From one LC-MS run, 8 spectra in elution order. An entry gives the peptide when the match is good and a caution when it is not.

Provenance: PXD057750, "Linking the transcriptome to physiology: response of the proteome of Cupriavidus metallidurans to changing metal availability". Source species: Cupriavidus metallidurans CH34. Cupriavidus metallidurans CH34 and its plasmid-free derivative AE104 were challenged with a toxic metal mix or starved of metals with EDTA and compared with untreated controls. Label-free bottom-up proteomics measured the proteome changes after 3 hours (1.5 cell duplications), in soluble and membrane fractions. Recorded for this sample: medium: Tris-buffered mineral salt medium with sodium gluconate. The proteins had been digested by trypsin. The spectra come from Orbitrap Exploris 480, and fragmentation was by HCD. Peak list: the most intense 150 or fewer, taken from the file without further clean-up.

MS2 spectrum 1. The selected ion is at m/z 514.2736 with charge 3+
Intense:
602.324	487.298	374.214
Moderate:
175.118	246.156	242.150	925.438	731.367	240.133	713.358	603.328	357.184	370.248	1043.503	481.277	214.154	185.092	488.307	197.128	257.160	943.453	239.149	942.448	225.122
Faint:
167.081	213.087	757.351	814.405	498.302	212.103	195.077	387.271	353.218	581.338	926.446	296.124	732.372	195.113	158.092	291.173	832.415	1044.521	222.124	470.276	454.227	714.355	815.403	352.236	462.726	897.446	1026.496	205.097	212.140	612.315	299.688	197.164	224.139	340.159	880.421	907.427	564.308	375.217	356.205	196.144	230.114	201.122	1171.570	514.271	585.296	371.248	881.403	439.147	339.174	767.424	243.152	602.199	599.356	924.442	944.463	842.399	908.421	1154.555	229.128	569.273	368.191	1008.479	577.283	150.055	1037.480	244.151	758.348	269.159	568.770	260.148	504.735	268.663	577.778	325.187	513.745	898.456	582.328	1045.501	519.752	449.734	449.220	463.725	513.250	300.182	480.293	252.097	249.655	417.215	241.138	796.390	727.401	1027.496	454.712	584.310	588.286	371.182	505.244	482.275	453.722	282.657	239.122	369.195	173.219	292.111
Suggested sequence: KQLQTQT(-18.01)EDLQAR (0.90)
Chemical formula: C64H109N21O23 | Monoisotopic mass: 1539.8005 Da | Precursor error: -1.0 ppm | Intensity explained: 68%
Identified fragments:
y(1)-NH3 158.092
y(1) 175.118
internal T(-18.01)E-CO 185.092
internal T(-18.01)E-H2O 195.077
internal QT(-18.01) 212.103
internal T(-18.01)E 213.087
internal QL-CO 214.154
y(2)-NH3 229.128
internal QT 230.114
b(2)-H2O 239.149
b(2)-NH3 240.133
b(2)-NH3 iso1 241.138
internal QL 242.150
internal QL iso1 243.152
y(4)^2 244.151
y(2) 246.156
b(4)^2 249.655
b(2) 257.160
b(5)-H2O^2 291.173
b(5)^2 300.182
b(3)-H2O 352.236
b(3)-NH3 353.218
y(3)-H2O 356.205
y(3)-NH3 357.184
b(3) 370.248
b(3) iso1 371.248
y(3) 374.214
y(3) iso1 375.217
y(8)-H2O^2 462.726
y(4)-NH3 470.276
b(4)-H2O 480.293
b(4)-NH3 481.277
y(4) 487.298
b(4) 498.302
parent^3 514.271
y(10)-H2O^2 577.283
y(10)-NH3^2 577.778
b(5)-H2O 581.338
b(5)-NH3 582.328
b(10)^2 584.310
y(5)-NH3 585.296
b(5) 599.356
y(5) 602.324
y(5) iso1 603.328
y(6)-H2O 713.358
y(6)-H2O iso1 714.355
b(6) 727.401
y(6) 731.367
y(6) iso1 732.372
y(7)-H2O 796.390
y(7) 814.405
y(7) iso1 815.403
y(8)-H2O 924.442
y(8)-NH3 925.438
y(8)-NH3 iso1 926.446
y(9)-NH3 1026.496
y(9)-NH3 iso1 1027.496
b(9)-NH3 1037.480
y(9) 1043.503
y(10)-NH3 1154.555
y(10) 1171.570

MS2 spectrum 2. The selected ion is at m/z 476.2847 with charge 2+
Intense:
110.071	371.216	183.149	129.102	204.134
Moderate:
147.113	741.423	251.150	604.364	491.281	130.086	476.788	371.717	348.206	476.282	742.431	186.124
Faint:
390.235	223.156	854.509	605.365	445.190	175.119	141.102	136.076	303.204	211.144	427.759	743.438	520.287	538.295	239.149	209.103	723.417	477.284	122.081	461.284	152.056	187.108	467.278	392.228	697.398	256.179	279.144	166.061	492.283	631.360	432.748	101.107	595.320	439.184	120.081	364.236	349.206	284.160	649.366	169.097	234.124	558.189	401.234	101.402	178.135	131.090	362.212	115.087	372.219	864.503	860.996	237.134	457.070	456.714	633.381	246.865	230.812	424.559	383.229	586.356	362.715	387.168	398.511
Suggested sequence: PLHLTSVGK (0.99)
Chemical formula: C43H74N12O12 | Monoisotopic mass: 950.5549 Da | Precursor error: -0.1 ppm | Intensity explained: 75%
Identified fragments:
immonium K 101.107
immonium H 110.071
y(1)-H2O 129.102
y(1)-NH3 130.086
y(1)-NH3 iso1 131.090
y(1) 147.113
a(2) 183.149
y(2)-H2O 186.124
y(2)-NH3 187.108
y(2) 204.134
b(2) 211.144
internal LH-CO 223.156
internal LH 251.150
y(3) 303.204
b(3) 348.206
b(3) iso1 349.206
y(7)-H2O^2 362.212
y(7)-H2O^2 iso1 362.715
internal LHL 364.236
y(7)^2 371.216
y(7)^2 iso1 371.717
y(7)^2 iso2 372.219
y(4) 390.235
y(8)^2 427.759
b(4) 461.284
parent-H2O^2 467.278
parent^2 476.282
y(5) 491.281
y(5) iso1 492.283
y(6)-H2O 586.356
y(6) 604.364
y(6) iso1 605.365
b(6)-H2O 631.360
b(6) 649.366
y(7)-H2O 723.417
y(7) 741.423
y(7) iso1 742.431
y(7) iso2 743.438
y(8) 854.509

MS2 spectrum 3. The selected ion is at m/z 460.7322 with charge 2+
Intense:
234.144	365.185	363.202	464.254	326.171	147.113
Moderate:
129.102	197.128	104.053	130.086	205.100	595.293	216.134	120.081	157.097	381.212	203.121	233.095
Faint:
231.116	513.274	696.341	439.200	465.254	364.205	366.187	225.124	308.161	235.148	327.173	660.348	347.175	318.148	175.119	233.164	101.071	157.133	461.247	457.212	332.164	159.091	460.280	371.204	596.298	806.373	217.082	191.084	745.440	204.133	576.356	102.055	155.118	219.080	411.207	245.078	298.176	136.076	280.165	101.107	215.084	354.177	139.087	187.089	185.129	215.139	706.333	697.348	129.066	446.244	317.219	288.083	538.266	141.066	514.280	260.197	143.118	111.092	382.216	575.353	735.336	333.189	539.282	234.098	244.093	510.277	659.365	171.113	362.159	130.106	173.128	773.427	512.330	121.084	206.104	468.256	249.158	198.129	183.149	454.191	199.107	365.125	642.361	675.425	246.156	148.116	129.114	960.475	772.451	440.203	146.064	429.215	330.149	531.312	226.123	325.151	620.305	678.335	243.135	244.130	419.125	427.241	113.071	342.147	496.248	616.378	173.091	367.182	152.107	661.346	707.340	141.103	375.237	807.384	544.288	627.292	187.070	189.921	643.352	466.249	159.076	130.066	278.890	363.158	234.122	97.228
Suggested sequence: (-18.01)-ELTMVMSK (0.75)
Identified fragments:
immonium K 101.107
immonium E 102.055
immonium M 104.053
y(1)-H2O 129.102
y(1)-NH3 130.086
y(1) 147.113
y(1) iso1 148.116
internal MS-CO 191.084
a(2) 197.128
a(2) iso1 198.129
internal MV-CO 203.121
internal TM-CO 205.100
internal TM-CO iso1 206.104
internal TM-H2O 215.084
internal LT 215.139
y(2)-H2O 216.134
internal MS 219.080
b(2) 225.124
internal MV 231.116
internal TM 233.095
internal TM iso1 234.098
y(2) 234.144
y(2) iso1 235.148
a(3) 298.176
b(3)-H2O 308.161
internal VMS 318.148
b(3) 326.171
b(3) iso1 327.173
internal TMV 332.164
y(3)-H2O 347.175
internal MVM 362.159
internal MVM iso1 363.158
y(3) 365.185
y(3) iso1 366.187
a(4) 429.215
b(4)-H2O 439.200
b(4)-H2O iso1 440.203
y(4)-H2O 446.244
b(4) 457.212
y(4) 464.254
y(4) iso1 465.254
b(5)-H2O 538.266
y(5) 595.293
y(5) iso1 596.298
y(6)-H2O 678.335
y(6) 696.341
y(6) iso1 697.348

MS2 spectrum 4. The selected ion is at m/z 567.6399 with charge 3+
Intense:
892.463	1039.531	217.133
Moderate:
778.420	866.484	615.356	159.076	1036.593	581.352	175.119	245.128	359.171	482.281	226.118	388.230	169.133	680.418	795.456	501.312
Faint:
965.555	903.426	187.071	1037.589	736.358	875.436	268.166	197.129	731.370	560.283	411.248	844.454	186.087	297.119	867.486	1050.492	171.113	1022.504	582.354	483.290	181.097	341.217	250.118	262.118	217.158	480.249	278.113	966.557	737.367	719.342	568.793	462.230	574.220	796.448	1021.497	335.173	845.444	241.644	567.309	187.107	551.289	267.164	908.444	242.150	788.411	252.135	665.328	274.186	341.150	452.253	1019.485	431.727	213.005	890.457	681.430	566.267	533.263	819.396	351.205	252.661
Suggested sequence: DAQAT(-18.01)PVAVADVVAHVR (0.65) or D(-18.01)AQATPVAVADVVAHVR (0.15)
Identified fragments under the best match:
a(2) 159.076
y(1) 175.119
b(2) 187.071
y(4)^2 241.644
internal AVA 242.150
internal AT(-18.01)P 252.135
internal PVA 268.166
y(2) 274.186
b(3)-H2O 297.119
internal VAVA 341.217
internal AT(-18.01)PV 351.205
y(3) 411.248
y(4) 482.281
y(5) 581.352
y(5) iso1 582.354
b(7) 665.328
y(6) 680.418
b(8)-NH3 719.342
b(8) 736.358
b(8) iso1 737.367
y(7)-NH3 778.420
y(7) 795.456
y(8) 866.484
y(8) iso1 867.486
y(9) 965.555
y(9) iso1 966.557
b(11) 1021.497
y(10) 1036.593
y(10) iso1 1037.589

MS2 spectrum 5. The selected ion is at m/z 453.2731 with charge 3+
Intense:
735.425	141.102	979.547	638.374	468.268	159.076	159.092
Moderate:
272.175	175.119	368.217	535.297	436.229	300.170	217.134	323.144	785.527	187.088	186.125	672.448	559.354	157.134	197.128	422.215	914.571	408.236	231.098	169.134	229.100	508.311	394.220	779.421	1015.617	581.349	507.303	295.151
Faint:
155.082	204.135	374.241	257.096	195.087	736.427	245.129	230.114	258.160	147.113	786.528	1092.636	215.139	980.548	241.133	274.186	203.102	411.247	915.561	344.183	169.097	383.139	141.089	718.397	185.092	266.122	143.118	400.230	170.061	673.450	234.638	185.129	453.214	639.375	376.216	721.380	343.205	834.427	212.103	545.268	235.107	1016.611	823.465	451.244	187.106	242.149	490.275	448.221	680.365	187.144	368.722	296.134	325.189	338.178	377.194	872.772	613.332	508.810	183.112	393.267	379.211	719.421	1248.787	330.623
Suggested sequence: TGALTELLK(+57.02)GLGK (0.75)
Identified fragments:
y(1) 147.113
b(2) 159.076
y(2)-H2O 186.125
y(2)-NH3 187.106
y(2) 204.135
b(3)-H2O 212.103
b(3) 230.114
b(4)-H2O 325.189
y(4) 374.241
y(7)^2 393.267
y(9)^2 508.311
y(9)^2 iso1 508.810
y(5) 559.354
y(6) 672.448
y(6) iso1 673.450
y(7) 785.527
y(7) iso1 786.528
y(8) 914.571
y(9) 1015.617

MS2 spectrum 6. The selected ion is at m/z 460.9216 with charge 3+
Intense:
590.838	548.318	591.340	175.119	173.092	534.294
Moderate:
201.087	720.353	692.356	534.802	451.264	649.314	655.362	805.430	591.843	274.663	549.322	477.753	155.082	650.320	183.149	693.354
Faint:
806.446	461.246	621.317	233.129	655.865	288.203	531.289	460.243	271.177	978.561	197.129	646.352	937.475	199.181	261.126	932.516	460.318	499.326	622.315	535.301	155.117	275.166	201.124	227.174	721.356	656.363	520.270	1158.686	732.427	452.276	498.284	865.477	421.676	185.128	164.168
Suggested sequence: AEILAEALPYIR plus a sodium ion in place of a proton (+21.982 Da), site not determined (0.90)
Identified fragments:
a(2) 173.092
y(1) 175.119
internal LA 185.128
internal IL-CO 199.181
b(2) 201.087
internal IL 227.174
y(2)-NH3 271.177
y(4)^2 274.663
y(4)^2 iso1 275.166
y(2) 288.203
y(3) 451.264
y(8)^2 477.753
y(4)-NH3 531.289
y(9)^2 534.294
y(4) 548.318
y(4) iso1 549.322
y(10)^2 590.838
y(10)^2 iso1 591.340
y(10)^2 iso2 591.843
a(6) 621.317
a(6) iso1 622.315
y(11)-H2O^2 646.352
b(6) 649.314
b(6) iso1 650.320
y(11)^2 655.362
y(11)^2 iso1 655.865
y(11)^2 iso2 656.363
a(7) 692.356
a(7) iso1 693.354
b(7) 720.353
b(7) iso1 721.356
y(8)-NH3 937.475

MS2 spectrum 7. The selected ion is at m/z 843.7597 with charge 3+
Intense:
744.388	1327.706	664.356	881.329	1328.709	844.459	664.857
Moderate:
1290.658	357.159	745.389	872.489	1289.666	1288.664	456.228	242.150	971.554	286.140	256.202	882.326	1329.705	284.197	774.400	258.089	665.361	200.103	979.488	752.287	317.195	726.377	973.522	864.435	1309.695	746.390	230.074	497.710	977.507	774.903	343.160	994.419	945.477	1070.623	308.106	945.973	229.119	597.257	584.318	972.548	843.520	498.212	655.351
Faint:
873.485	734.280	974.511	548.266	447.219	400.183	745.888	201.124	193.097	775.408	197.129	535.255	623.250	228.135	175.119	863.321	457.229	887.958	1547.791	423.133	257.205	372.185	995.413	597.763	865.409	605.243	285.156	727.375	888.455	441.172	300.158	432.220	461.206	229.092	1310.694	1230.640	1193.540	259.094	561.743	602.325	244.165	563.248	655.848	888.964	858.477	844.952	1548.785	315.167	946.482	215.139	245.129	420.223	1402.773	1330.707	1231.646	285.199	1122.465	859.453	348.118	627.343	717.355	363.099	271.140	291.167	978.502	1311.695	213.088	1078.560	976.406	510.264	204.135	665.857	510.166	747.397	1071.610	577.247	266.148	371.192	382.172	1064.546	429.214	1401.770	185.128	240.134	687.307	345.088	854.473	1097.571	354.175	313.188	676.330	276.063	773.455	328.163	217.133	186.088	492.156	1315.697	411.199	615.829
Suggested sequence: NNVTVVAQESGDPAAVIFDAVN(+0.98)AAR (0.90)
Chemical formula: C108H173N31O39 | Monoisotopic mass: 2528.2507 Da | Precursor error: +2.6 ppm | Intensity explained: 11%
Identified fragments:
y(1) 175.119
b(2) 229.092
y(5)^2 266.148
y(3) 317.195
b(3) 328.163
b(4)-H2O 411.199
b(4) 429.214
y(4) 432.220
b(5)-H2O 510.264
y(6) 602.325
b(6) 627.343
y(7) 717.355
y(15)^2 744.388
y(8) 864.435
y(9) 977.507
y(9) iso1 978.502
y(13) 1315.697

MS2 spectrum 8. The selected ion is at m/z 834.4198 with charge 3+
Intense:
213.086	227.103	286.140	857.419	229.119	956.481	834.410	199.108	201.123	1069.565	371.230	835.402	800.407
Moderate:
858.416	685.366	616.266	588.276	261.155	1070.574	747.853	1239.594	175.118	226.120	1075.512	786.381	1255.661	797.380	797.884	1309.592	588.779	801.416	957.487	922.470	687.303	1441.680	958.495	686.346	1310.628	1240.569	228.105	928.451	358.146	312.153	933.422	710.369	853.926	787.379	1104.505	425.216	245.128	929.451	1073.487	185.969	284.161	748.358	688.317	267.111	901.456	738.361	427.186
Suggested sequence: GRDTAN(+0.98)AVFGNAASVLVGDFLYSR (0.95)
Chemical formula: C110H169N31O36 | Monoisotopic mass: 2500.2347 Da | Precursor error: +1.2 ppm | Intensity explained: 43%
Identified fragments:
y(1) 175.118
y(2)-NH3 245.128
internal N(+0.98)AV 286.140
internal ASVL 371.230
y(3) 425.216
b(12)^2 588.276
b(12)^2 iso1 588.779
b(6) 616.266
y(5) 685.366
b(7) 687.303
b(8) 786.381
b(8) iso1 787.379
y(6) 800.407
y(6) iso1 801.416
y(7) 857.419
y(7) iso1 858.416
y(8) 956.481
y(8) iso1 957.487
y(8) iso2 958.495
y(9) 1069.565
y(9) iso1 1070.574
b(11) 1104.505
y(11) 1255.661